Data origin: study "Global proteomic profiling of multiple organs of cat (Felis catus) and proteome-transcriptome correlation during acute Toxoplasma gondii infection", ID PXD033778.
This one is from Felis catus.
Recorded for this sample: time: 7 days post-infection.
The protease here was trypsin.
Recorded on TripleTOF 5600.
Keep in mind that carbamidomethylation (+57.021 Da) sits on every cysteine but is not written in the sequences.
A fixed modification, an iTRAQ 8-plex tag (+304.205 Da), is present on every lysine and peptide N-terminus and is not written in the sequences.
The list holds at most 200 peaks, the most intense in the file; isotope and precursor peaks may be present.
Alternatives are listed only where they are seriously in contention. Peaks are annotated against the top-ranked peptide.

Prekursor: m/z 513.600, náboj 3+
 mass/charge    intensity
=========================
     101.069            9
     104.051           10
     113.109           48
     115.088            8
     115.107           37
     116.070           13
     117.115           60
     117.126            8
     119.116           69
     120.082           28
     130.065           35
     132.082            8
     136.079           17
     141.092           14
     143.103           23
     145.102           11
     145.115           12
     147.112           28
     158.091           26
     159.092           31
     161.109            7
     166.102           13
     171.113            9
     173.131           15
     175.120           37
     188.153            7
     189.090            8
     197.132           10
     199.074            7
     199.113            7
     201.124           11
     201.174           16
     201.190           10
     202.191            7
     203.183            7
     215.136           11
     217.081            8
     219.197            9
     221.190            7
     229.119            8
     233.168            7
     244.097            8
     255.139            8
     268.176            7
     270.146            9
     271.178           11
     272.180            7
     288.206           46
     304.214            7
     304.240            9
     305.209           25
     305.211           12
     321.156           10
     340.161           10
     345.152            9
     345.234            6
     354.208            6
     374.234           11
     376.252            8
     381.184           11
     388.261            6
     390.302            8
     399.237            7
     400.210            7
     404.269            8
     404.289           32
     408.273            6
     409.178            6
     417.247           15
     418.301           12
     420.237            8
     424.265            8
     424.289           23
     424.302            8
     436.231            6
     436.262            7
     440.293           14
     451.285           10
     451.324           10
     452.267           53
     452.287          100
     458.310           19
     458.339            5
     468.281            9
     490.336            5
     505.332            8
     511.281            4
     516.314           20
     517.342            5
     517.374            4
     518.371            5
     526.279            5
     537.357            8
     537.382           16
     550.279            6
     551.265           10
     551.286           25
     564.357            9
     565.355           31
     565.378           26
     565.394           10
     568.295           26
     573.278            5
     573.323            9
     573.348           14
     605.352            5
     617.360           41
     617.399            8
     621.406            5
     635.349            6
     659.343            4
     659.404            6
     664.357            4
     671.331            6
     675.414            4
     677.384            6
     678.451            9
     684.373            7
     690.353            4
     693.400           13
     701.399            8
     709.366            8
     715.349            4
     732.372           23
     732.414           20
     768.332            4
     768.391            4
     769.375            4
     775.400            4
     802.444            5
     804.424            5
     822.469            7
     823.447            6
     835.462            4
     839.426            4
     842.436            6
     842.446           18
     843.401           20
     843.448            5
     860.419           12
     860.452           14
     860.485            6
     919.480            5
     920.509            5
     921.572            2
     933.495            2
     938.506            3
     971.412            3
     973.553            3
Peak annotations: reporter ion = 119.12 | reporter ion = 117.12 | reporter ion = 113.11 | y2 = 288.21 | y1 = 175.12 | reporter ion = 115.11 | Imm-W = 159.09 | y1-NH3 = 158.09 | b2 = 551.29 | y4 = 458.31 | y5 = 573.35 | y2-NH3 = 271.18 | Imm-M = 104.05 | y6 = 701.40 | a3 = 709.37 | y6-NH3 = 684.37 | b1 = 436.26 | y3 = 345.23 | y7 = 802.44
Proposed sequence: MDWTQDLGLR 98%
Formula: C60[13C]7H107N18[15N]O20S; Protein: FACT complex subunit SSRP1 (TNKS1BP1, A0ABI7YJM3); Protein positions: 1372-1381; Taxon: Felis catus